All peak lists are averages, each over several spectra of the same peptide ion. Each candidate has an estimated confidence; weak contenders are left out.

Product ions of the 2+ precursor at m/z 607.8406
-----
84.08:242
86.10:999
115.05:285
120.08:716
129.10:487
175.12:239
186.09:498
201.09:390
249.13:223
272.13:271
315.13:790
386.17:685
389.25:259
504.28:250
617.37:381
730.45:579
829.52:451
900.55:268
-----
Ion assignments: 86.10 Imm-L/I | 115.05 b1 | 175.12 y1 | 186.09 b2 | 201.09 int AE | 272.13 int AEA | 315.13 b3 | 386.17 b4 | 389.25 y3 | 504.28 y4 | 617.37 y5 | 730.45 y6 | 829.52 y7 | 900.55 y8
Match: [+43.0058]-AAEAVIIDTIR
Confidence: firm, 99%
Alternative assignments: none close
PTMs: carbamylation on the N-terminus; Elemental formula: C52H91N15O18; Share of listed intensity explained: 79%; Cleavages seen: 9 of 10; Organism: Escherichia coli; Order not fixed by the main ion series: T9-I10

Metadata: Species of origin: Escherichia coli. Ion dissociation was performed by HCD.